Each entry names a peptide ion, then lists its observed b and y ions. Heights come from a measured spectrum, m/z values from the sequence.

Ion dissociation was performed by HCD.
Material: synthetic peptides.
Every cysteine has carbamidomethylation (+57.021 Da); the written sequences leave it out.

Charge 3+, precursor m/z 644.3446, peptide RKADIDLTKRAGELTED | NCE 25
899.495 ... 48 "b16++";
890.421 ... 16 "y8+";
834.973 ... 88 "b15++";
784.449 ... 100 "b14++";
730.883 ... 31 "y13++";
727.907 ... 41 "b13++";
699.378 ... 53 "b6+";
616.828 ... 83 "y11++";
599.357 ... 14 "b10++";
471.267 ... 37 "b4+";
364.135 ... 33 "y3+";
263.087 ... 41 "y2+";
134.045 ... 40 "y1+"

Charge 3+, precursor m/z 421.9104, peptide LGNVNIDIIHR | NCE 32
979.568 ... 6 "y8+";
880.500 ... 57 "y7+";
766.457 ... 35 "y6+";
726.378 ... 3 "b7+";
653.373 ... 100 "y5+";
611.351 ... 2 "b6+";
575.820 ... 3 "y10++";
547.309 ... 2 "y9++";
538.346 ... 60 "y4+";
498.267 ... 11 "b5+";
490.288 ... 3 "y8++";
440.754 ... 7 "y7++";
425.262 ... 55 "y3+";
384.224 ... 8 "b4+";
383.732 ... 5 "y6++";
327.190 ... 4 "y5++";
312.178 ... 39 "y2+";
285.156 ... 19 "b3+";
269.677 ... 3 "y4++";
213.135 ... 3 "y3++";
175.119 ... 37 "y1+";
171.113 ... 19 "b2+";
156.593 ... 2 "y2++"

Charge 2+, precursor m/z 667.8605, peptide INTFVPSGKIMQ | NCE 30
1221.630 ... 1 "y11+";
1107.587 ... 5 "y10+";
1006.539 ... 5 "y9+";
859.471 ... 16 "y8+";
760.402 ... 100 "y7+";
663.349 ... 4 "y6+";
594.826 ... 1 "b11++";
576.317 ... 5 "y5+";
575.319 ... 4 "b5+";
529.306 ... 3 "b10++";
519.296 ... 1 "y4+";
476.250 ... 7 "b4+";
430.239 ... 6 "y8++";
391.201 ... 1 "y3+";
380.705 ... 4 "y7++";
329.182 ... 18 "b3+";
278.117 ... 4 "y2+";
228.134 ... 18 "b2+";
147.076 ... 24 "y1+"

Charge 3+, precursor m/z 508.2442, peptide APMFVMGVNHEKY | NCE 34
1223.588 ... 5 "y10+";
1076.519 ... 13 "y9+";
977.451 ... 35 "y8+";
846.410 ... 29 "y7+";
789.389 ... 6 "y6+";
726.344 ... 2 "y12++";
690.321 ... 14 "y5+";
677.818 ... 10 "y11++";
576.278 ... 13 "y4+";
546.274 ... 2 "b5+";
538.763 ... 12 "y9++";
489.229 ... 24 "y8++";
439.219 ... 6 "y3+";
423.709 ... 9 "y7++";
395.198 ... 9 "y6++";
345.664 ... 4 "y5++";
310.176 ... 50 "y2+";
300.138 ... 4 "b3+";
288.642 ... 3 "y4++";
220.113 ... 7 "y3++";
182.081 ... 100 "y1+";
169.097 ... 30 "b2+"

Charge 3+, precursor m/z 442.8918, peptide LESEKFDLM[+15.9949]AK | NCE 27
997.502 ... 1 "y8+";
868.460 ... 5 "y7+";
849.399 ... 1 "b7+";
740.365 ... 16 "y6+";
607.292 ... 63 "y10++";
593.296 ... 10 "y5+";
587.304 ... 1 "b5+";
542.771 ... 100 "y9++";
499.255 ... 2 "y8++";
478.269 ... 8 "y4+";
434.733 ... 18 "y7++";
370.686 ... 1 "y6++";
367.690 ... 1 "b6++";
365.185 ... 3 "y3+";
330.166 ... 1 "b3+";
243.134 ... 20 "b2+";
218.150 ... 4 "y2+";
147.113 ... 5 "y1+"

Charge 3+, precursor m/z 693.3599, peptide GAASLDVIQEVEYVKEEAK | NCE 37
1464.758 ... 20 "y12+";
1351.674 ... 36 "y11+";
1223.615 ... 55 "y10+";
1094.573 ... 53 "y9+";
995.504 ... 60 "y8+";
866.462 ... 50 "y7+";
839.930 ... 14 "y14++";
782.417 ... 10 "y13++";
732.883 ... 29 "y12++";
703.398 ... 41 "y6+";
676.341 ... 26 "y11++";
614.314 ... 13 "b7+";
604.330 ... 90 "y5+";
547.790 ... 8 "y9++";
515.246 ... 12 "b6+";
476.235 ... 41 "y4+";
347.193 ... 16 "y3+";
287.135 ... 25 "b4+";
218.150 ... 47 "y2+";
200.103 ... 50 "b3+";
147.113 ... 41 "y1+";
129.066 ... 100 "b2+"

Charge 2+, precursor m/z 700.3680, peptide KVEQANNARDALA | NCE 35
1271.634 ... 56 "y12+";
1172.565 ... 100 "y11+";
1043.523 ... 51 "y10+";
915.464 ... 73 "y9+";
844.427 ... 50 "y8+";
655.844 ... 45 "b12++";
599.302 ... 29 "b11++";
556.309 ... 22 "b5+";
357.213 ... 23 "b3+";
228.171 ... 29 "b2+"

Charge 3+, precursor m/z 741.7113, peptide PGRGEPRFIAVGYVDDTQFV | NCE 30
1053.524 ... 5 "b19++";
979.990 ... 100 "b18++";
956.976 ... 2 "y17++";
915.960 ... 25 "b17++";
865.436 ... 63 "b16++";
807.923 ... 39 "b15++";
750.410 ... 47 "b14++";
750.401 ... 47 "b7+";
700.875 ... 55 "b13++";
619.344 ... 18 "b12++";
590.833 ... 15 "b11++";
541.299 ... 7 "b10++";
505.780 ... 2 "b9++";
497.247 ... 12 "b5+";
393.213 ... 2 "y3+";
265.155 ... 47 "y2+";
118.086 ... 7 "y1+"

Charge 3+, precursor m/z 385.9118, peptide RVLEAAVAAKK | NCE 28
881.520 ... 1 "b9+";
810.483 ... 1 "b8+";
787.467 ... 1 "y8+";
739.446 ... 9 "b7+";
658.425 ... 8 "y7+";
640.378 ... 100 "b6+";
587.388 ... 21 "y6+";
569.341 ... 89 "b5+";
516.350 ... 49 "y5+";
498.303 ... 63 "b4+";
417.282 ... 93 "y4+";
369.261 ... 23 "b3+";
346.245 ... 21 "y3+";
329.716 ... 3 "y7++";
320.692 ... 3 "b6++";
294.197 ... 7 "y6++";
285.174 ... 5 "b5++";
275.208 ... 14 "y2+";
258.679 ... 15 "y5++";
256.177 ... 7 "b2+";
249.655 ... 4 "b4++";
209.145 ... 8 "y4++";
147.113 ... 6 "y1+"

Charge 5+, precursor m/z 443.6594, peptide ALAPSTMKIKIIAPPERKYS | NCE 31
1301.758 ... 1 "y11+";
1173.663 ... 1 "y10+";
1060.579 ... 4 "y9+";
947.495 ... 11 "y8+";
931.532 ... 2 "y16++";
888.016 ... 1 "y15++";
876.457 ... 32 "y7+";
837.492 ... 1 "y14++";
779.405 ... 25 "y6+";
771.972 ... 2 "y13++";
707.924 ... 2 "y12++";
682.352 ... 3 "y5+";
677.387 ... 1 "y18+++";
653.708 ... 7 "y17+++";
651.382 ... 4 "y11++";
621.357 ... 21 "y16+++";
592.346 ... 7 "y15+++";
587.335 ... 7 "y10++";
577.852 ... 1 "b11++";
558.664 ... 3 "y14+++";
554.660 ... 1 "b16+++";
553.309 ... 2 "y4+";
530.793 ... 7 "y9++";
521.310 ... 1 "b10++";
514.984 ... 1 "y13+++";
474.251 ... 22 "y8++";
472.285 ... 2 "y12+++";
438.732 ... 100 "y7++";
434.591 ... 4 "y11+++";
423.265 ... 1 "b12+++";
400.720 ... 1 "b8++";
397.208 ... 1 "y3+";
391.892 ... 1 "y10+++";
390.206 ... 7 "y6++";
385.570 ... 1 "b11+++";
292.824 ... 1 "y7+++";
277.158 ... 4 "y4++";
269.113 ... 3 "y2+";
256.166 ... 3 "b3+";
199.108 ... 4 "y3++";
185.128 ... 39 "b2+";
106.050 ... 25 "y1+"

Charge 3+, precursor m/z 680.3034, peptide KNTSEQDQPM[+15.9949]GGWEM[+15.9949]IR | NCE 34
1108.491 ... 20 "y9+";
1011.439 ... 22 "y8+";
931.412 ... 50 "b8+";
864.403 ... 99 "y7+";
807.382 ... 23 "y6+";
803.353 ... 46 "b7+";
750.360 ... 20 "y5+";
688.326 ... 31 "b6+";
564.281 ... 33 "y4+";
560.267 ... 34 "b5+";
554.749 ... 100 "y9++";
514.736 ... 4 "b9++";
506.223 ... 8 "y8++";
466.209 ... 7 "b8++";
435.238 ... 16 "y3+";
431.225 ... 8 "b4+";
402.180 ... 15 "b7++";
344.667 ... 5 "b6++";
344.193 ... 13 "b3+";
288.203 ... 11 "y2+";
243.145 ... 17 "b2+";
175.119 ... 33 "y1+"

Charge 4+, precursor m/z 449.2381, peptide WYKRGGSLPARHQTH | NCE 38
846.433 ... 7 "y7+";
749.380 ... 3 "y6+";
705.381 ... 6 "b12++";
691.367 ... 4 "b5+";
678.343 ... 1 "y5+";
636.852 ... 4 "b11++";
634.346 ... 1 "b4+";
580.800 ... 2 "y11++";
536.622 ... 16 "y14+++";
522.242 ... 2 "y4+";
482.268 ... 8 "y13+++";
480.262 ... 3 "y8++";
470.590 ... 1 "b12+++";
439.569 ... 2 "y12+++";
423.720 ... 14 "y7++";
385.183 ... 3 "y3+";
375.194 ... 1 "y6++";
350.150 ... 1 "b2+";
346.187 ... 2 "b5++";
282.816 ... 2 "y7+++";
261.625 ... 2 "y4++";
257.124 ... 13 "y2+";
156.077 ... 100 "y1+"